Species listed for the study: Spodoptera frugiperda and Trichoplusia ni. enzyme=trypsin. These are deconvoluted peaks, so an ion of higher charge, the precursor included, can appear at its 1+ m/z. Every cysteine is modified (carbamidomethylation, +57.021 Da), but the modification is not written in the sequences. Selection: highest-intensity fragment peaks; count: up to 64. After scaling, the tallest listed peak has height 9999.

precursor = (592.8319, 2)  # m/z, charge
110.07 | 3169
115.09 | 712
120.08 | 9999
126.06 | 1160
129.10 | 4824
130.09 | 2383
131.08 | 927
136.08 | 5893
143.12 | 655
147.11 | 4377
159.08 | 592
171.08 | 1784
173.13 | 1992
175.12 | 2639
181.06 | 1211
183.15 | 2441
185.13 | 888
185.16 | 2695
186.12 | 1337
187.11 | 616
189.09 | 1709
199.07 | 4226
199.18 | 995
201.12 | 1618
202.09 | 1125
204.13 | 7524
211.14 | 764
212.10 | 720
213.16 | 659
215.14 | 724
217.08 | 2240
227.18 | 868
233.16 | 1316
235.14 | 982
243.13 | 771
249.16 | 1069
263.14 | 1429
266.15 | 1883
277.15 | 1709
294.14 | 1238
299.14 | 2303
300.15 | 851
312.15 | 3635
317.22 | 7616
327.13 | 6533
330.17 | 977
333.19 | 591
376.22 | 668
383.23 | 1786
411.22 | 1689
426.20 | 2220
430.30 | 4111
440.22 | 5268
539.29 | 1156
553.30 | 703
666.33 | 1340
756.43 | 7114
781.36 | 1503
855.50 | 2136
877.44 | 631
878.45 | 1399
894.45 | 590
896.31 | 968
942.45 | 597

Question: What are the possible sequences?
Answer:
1) ESLVYYLLGK (99%)

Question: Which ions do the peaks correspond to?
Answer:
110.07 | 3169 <n/a>
115.09 | 712 <n/a>
120.08 | 9999 <n/a>
126.06 | 1160 <n/a>
129.10 | 4824 <y1-18>
130.09 | 2383 <y1-17>
131.08 | 927 <n/a>
136.08 | 5893 <imm. Y>
143.12 | 655 <n/a>
147.11 | 4377 <y1>
159.08 | 592 <n/a>
171.08 | 1784 <n/a>
173.13 | 1992 <int(SL-28)>
175.12 | 2639 <n/a>
181.06 | 1211 <n/a>
183.15 | 2441 <n/a>
185.13 | 888 <n/a>
185.16 | 2695 <int(LV-28)>
186.12 | 1337 <y2-18>
187.11 | 616 <y2-17>
189.09 | 1709 <a2>
199.07 | 4226 <b2-18>
199.18 | 995 <int(LL-28)>
201.12 | 1618 <int(SL)>
202.09 | 1125 <n/a>
204.13 | 7524 <y2>
211.14 | 764 <n/a>
212.10 | 720 <n/a>
213.16 | 659 <int(LV)>
215.14 | 724 <n/a>
217.08 | 2240 <b2>
227.18 | 868 <int(LL)>
233.16 | 1316 <n/a>
235.14 | 982 <int(VY-28)>
243.13 | 771 <n/a>
249.16 | 1069 <int(YL-28)>
263.14 | 1429 <int(VY)>
266.15 | 1883 <n/a>
277.15 | 1709 <int(YL)>
294.14 | 1238 <n/a>
299.14 | 2303 <int(YY-28)>
300.15 | 851 <n/a>
312.15 | 3635 <b3-18>
317.22 | 7616 <y3>
327.13 | 6533 <int(YY)>
330.17 | 977 <b3>
333.19 | 591 <n/a>
376.22 | 668 <int(LVY)>
383.23 | 1786 <n/a>
411.22 | 1689 <b4-18>
426.20 | 2220 <int(VYY)>
430.30 | 4111 <y4>
440.22 | 5268 <int(YYL)>
539.29 | 1156 <int(LVYY)>
553.30 | 703 <int(YYLL)>
666.33 | 1340 <n/a>
756.43 | 7114 <y6>
781.36 | 1503 <n/a>
855.50 | 2136 <y7>
877.44 | 631 <n/a>
878.45 | 1399 <n/a>
894.45 | 590 <n/a>
896.31 | 968 <n/a>
942.45 | 597 <n/a>

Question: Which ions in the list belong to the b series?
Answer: b2 and b3.